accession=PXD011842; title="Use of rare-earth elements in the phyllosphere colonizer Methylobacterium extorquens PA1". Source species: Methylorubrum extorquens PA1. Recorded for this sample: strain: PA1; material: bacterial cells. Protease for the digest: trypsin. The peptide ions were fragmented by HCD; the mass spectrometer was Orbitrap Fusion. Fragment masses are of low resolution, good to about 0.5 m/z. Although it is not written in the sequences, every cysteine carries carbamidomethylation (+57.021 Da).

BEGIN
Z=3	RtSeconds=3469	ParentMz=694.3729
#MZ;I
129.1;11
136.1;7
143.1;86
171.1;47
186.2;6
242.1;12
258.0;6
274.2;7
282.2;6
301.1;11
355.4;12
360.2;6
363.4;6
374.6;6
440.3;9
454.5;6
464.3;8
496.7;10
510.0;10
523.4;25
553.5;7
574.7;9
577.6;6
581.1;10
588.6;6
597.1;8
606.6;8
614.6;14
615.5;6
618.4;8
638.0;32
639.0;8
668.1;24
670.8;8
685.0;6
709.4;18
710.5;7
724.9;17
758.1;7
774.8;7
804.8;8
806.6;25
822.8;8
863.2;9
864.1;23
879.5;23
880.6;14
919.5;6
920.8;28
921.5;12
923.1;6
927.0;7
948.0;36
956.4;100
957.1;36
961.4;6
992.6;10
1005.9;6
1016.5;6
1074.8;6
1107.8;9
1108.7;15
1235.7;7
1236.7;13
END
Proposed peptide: AVANDYIVKDIGLADYGRK 99%
Backbone bonds with an ion: 12 of 18
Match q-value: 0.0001
Peak identities: 129.1 y1-H2O, 136.1 imm(Y), 143.1 a2, 171.1 b2, 242.1 b3, 355.4 y6++, 360.2 y3, 496.7 y9++, 523.4 y4, 618.4 y11++, 638.0 y17+++ or y5, 668.1 y12++, 670.8 y18+++, 709.4 y6, 710.5 y6 13C, 724.9 y13++, 879.5 y8, 880.6 y8 13C, 920.8 y16++, 956.4 y17++, 992.6 y9, 1107.8 y10, 1235.7 y11